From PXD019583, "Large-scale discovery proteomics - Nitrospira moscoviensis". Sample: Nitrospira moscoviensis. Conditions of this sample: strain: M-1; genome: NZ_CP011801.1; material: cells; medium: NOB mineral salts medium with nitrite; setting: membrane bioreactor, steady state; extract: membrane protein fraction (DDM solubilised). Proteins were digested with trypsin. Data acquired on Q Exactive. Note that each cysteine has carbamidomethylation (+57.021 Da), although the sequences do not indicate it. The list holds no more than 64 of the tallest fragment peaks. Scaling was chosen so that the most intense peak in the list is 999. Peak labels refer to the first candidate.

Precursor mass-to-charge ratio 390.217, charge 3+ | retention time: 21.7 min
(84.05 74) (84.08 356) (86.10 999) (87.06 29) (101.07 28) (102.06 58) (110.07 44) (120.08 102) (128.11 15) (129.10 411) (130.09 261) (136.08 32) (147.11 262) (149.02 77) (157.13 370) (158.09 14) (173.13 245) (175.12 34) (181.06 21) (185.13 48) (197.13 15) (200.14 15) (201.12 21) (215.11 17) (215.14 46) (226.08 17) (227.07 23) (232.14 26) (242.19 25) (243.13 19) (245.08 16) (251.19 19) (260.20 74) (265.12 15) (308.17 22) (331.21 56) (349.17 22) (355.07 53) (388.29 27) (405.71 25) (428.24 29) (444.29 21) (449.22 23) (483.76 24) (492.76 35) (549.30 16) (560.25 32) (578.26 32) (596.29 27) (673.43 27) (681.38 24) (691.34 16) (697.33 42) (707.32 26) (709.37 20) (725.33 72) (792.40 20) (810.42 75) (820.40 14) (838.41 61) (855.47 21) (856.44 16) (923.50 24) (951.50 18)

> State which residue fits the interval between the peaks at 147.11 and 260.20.
The gap equals 113.09 and corresponds to leucine or isoleucine (L/I), which has a residue mass of 113.08.

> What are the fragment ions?
147.11 (y(1)) | 260.20 (y(2)) | 855.47 (y(6)) | 428.24 (y(6)²⁺) | 492.76 (y(7)²⁺) | 549.30 (y(8)²⁺) | 185.13 (b(2)) | 129.10 (y(1)-H2O) | 130.09 (y(1)-NH3) | 242.19 (y(2)-H2O) | 483.76 (y(7)-H2O²⁺) | 157.13 (a(2)) | 215.14 (int LE-CO) | 243.13 (int LE) | 449.22 (int EYR) | 578.26 (int EYRE) | 596.29 (int YREF) | 84.05 (immonium E-H2O) | 84.08 (immonium K-NH3) | 86.10 (immonium L/I) | 102.06 (immonium E) | 120.08 (immonium F) | 136.08 (immonium Y)

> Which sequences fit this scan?
1. ALEYREFLK | 99%

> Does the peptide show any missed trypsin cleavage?
1 skipped, after R5.

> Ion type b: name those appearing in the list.
b2.